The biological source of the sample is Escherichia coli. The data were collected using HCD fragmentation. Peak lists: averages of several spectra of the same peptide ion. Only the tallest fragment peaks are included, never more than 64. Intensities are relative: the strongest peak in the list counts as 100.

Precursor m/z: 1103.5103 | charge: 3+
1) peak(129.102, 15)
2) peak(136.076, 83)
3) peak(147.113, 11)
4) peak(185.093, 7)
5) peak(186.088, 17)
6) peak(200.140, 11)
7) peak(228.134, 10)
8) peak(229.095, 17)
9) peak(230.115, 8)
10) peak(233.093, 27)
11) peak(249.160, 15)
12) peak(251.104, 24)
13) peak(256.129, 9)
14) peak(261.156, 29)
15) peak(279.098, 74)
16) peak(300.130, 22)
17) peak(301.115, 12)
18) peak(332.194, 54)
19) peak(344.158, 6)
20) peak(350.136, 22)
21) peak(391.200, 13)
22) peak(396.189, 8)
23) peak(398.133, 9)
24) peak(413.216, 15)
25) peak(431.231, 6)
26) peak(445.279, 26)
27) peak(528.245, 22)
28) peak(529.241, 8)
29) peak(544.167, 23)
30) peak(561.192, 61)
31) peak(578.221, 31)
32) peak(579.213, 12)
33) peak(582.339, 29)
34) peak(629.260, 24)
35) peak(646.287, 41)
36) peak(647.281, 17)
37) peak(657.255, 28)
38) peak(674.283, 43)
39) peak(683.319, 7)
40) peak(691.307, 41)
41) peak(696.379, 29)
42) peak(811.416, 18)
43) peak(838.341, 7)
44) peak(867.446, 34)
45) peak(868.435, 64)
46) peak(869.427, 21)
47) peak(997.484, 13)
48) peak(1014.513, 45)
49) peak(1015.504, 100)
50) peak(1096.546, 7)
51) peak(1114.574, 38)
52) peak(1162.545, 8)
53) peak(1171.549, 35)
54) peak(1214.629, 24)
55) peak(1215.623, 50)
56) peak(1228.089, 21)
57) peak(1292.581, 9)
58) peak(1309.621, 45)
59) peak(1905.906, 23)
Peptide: YDANNIYLATTYSETQNMTVFGN(deam)NHIANK (85%); alternatively YDANNIYLATTYSETQNMTVFGNN(deam)HIANK (10%)
Modifications: deamidation on N23
Formula: C144H214N38O50S
Matched intensity: 76%
Bonds covered: 18 of 28
Fragment matches for the first candidate: y1-H2O 129.102, Y immonium 136.076, y1 147.113, int AN 186.088, int NI-CO 200.140, int NI 228.134, int NN 229.095, int TQ 230.115, int MT 233.093, a2 251.104, y2 261.156, b2 279.098, int ANN 300.130, int DAN 301.115, y3 332.194, int TQN 344.158, b3 350.136, int NIY 391.200, int ANNI 413.216, y4 445.279, b5-NH3 561.192, b5 578.221, y5 582.339, b6-NH3 674.283, b6 691.307, y6 696.379, y7 811.416, y8 868.435, y8 13C 869.427, y9 1015.504, y10 1114.574, y21-H2O^2 1162.545, y21^2 1171.549, y11 1215.623, y22^2 1228.089, y23^2 1309.621, y17 1905.906